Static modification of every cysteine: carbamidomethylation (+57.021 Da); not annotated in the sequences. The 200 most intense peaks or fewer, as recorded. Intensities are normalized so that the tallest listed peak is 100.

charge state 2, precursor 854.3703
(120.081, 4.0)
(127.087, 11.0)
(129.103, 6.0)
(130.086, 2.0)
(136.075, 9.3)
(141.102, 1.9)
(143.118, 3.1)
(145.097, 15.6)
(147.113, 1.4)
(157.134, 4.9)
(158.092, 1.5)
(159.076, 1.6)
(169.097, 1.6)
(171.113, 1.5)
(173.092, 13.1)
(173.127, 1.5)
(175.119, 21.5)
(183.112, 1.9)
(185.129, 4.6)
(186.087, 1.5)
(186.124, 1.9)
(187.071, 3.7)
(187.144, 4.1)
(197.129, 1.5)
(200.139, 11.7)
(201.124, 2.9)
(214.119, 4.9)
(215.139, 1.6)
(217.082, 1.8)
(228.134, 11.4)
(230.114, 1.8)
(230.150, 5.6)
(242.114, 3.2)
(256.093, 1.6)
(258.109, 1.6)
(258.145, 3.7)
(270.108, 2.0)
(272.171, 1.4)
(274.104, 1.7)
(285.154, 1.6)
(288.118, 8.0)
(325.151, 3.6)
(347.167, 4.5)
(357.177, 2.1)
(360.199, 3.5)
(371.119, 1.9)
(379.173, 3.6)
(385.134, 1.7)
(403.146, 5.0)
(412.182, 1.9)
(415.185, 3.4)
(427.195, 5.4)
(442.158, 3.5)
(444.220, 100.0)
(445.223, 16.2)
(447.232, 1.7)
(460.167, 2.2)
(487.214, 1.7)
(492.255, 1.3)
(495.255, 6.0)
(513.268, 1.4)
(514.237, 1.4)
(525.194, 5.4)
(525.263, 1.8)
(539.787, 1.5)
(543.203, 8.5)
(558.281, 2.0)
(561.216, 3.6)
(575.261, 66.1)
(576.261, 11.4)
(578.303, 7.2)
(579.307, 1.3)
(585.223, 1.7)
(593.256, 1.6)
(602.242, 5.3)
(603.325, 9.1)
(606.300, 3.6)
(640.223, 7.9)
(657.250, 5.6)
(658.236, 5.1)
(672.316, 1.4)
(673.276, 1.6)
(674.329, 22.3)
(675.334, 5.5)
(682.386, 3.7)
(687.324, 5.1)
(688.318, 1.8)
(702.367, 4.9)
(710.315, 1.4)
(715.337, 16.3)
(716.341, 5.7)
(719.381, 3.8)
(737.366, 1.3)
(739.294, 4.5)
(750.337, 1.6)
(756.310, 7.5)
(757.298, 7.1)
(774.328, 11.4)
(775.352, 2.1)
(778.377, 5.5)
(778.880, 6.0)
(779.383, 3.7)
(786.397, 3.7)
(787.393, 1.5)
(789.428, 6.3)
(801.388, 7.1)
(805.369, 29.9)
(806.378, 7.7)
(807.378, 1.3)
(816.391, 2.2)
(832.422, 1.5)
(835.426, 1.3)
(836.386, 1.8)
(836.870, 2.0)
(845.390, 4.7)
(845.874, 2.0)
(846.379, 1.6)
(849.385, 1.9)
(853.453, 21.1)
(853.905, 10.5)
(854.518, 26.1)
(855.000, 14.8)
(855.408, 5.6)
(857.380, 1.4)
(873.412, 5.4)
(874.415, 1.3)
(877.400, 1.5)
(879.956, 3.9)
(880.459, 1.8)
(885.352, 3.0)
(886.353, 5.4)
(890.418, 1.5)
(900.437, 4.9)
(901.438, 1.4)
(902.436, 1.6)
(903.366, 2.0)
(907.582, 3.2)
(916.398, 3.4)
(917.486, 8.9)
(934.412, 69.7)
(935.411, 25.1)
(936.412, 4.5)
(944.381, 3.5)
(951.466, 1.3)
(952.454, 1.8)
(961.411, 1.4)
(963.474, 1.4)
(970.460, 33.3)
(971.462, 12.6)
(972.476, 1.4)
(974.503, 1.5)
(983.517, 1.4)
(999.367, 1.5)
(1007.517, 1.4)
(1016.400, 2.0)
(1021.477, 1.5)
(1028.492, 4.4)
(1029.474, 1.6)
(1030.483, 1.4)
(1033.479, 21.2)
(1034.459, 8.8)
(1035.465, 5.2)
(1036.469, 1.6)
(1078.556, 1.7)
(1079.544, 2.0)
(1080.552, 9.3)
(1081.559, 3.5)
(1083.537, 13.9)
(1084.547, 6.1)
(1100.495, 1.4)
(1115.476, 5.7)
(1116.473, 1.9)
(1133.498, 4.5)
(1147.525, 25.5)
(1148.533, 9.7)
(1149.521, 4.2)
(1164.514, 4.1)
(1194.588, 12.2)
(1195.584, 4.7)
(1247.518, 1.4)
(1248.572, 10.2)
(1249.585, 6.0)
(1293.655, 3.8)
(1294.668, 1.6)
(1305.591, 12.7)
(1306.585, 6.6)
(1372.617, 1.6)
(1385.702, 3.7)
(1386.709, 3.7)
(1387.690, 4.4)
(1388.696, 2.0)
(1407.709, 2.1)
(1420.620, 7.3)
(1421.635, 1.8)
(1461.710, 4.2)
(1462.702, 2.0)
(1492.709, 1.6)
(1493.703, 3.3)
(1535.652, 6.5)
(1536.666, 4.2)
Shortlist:
1. TADDGTNVEMVMPGDR	very high, 99%
Modifications: none | Chemical formula: C67H110N20O28S2 | Monoisotopic mass: 1706.7240 Da | Error: +1.2 ppm | Share of listed intensity explained: 51% | Backbone bonds with an ion: 13 of 15 | Cleavage: one end was not made by the enzyme
What each peak is:
175.119 y1
347.167 y3
444.220 y4
575.261 y5
674.329 y6
805.369 y7
934.412 y8
1033.479 y9
1147.525 y10
1248.572 y11
1305.591 y12
1420.620 y13
1535.652 y14
173.092 b2
288.118 b3
403.146 b4
460.167 b5
561.216 b6
774.328 b8
903.366 b9
158.092 y1-NH3
427.195 y4-NH3
916.398 y8-H2O
270.108 b3-H2O
385.134 b4-H2O
442.158 b5-H2O
543.203 b6-H2O
657.250 b7-H2O
658.236 b7-NH3
756.310 b8-H2O
757.298 b8-NH3
885.352 b9-H2O
1016.400 b10-H2O
1115.476 b11-H2O
145.097 a2
159.076 int. GT
186.124 int. NV-CO
187.071 int. AD
214.119 int. NV
256.093 int. DGT-H2O
274.104 int. DGT
445.223 y4 iso1
576.261 y5 iso1
675.334 y6 iso1
806.378 y7 iso1
807.378 y7 iso2
935.411 y8 iso1
936.412 y8 iso2
1116.473 b11-H2O iso1
1148.533 y10 iso1
1249.585 y11 iso1
1306.585 y12 iso1
1421.635 y13 iso1
1536.666 y14 iso1

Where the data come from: enzyme=trypsin. Precursors were fragmented using HCD; instrument: Q Exactive.